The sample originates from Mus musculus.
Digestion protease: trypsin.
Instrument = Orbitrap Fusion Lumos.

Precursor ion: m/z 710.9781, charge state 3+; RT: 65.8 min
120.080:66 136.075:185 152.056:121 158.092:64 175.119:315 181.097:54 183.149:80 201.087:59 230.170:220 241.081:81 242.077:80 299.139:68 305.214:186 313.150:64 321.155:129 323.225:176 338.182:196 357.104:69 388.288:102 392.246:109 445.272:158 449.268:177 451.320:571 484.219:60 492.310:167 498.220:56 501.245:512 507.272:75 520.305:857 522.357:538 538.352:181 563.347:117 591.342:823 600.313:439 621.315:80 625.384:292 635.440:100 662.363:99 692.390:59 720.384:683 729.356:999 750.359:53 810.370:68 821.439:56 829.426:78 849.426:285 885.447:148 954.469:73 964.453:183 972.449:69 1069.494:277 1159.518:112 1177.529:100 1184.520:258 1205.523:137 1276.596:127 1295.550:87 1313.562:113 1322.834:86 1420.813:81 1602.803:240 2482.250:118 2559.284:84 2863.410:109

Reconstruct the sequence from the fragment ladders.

A neutral mass of 2129.912 Da follows from the precursor at m/z 710.9781 with charge 3+.

Starting from water plus a proton (19.018), the y series reads from the C-terminus:
y1 175.119: +156.101 = R
y2 338.182: +163.063 = Y
y3 501.245: +163.063 = Y
y4 600.313: +99.068 = V
y5 729.356: +129.043 = E
y? 885.447: +156.091 = a gap that could be R, or G + V
Gap from the last y ion to MH+: 1245.47 = a gap of unknown composition

Series: b; read from: N-terminus; start: a proton (1.007):
b1 392.246: +391.239 = S with the terminal +304.21
b2 449.268: +57.022 = G
b3 520.305: +71.037 = A
b4 591.342: +71.037 = A
b5 720.384: +129.042 = E
b6 849.426: +129.042 = E
b7 964.453: +115.027 = D

Across the two ladders, b 964.453 to the complement of y 885.447: 282.03 = a gap of unknown composition

These singly charged ions give only part of the sequence: (+304.21)-SGAAEED<gap 282.03><gap 156.091>EVYYR.

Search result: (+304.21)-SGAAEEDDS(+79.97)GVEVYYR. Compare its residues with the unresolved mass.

282.03 Da is DS(+79.97), whose residues add up to 282.025.
156.091 Da is GV, whose residues add up to 156.090.
Total: 2129.912 Da calculated, 2129.912 Da from the precursor.

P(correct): 99%
Identified fragments:
- y(1), 175.119
- y(2), 338.182
- y(3), 501.245
- y(4), 600.313
- y(5), 729.356
- y(7), 885.447
- b(1), 392.246
- b(2), 449.268
- b(3), 520.305
- b(4), 591.342
- b(5), 720.384
- b(6), 849.426
- b(7), 964.453
- y(1)-NH3, 158.092
- y(2)-NH3, 321.155
- y(3)-NH3, 484.219
- y(8)-H3PO4, 954.469
- y(9)-H3PO4, 1069.494
- y(10)-H3PO4, 1184.520
- y(11)-H3PO4, 1313.562
- b(10)-H3PO4, 1205.523
- a(3), 492.310
- a(4), 563.347
- a(5), 692.390
- int AE, 201.087
- immonium Y, 136.075
- intact tag, 305.214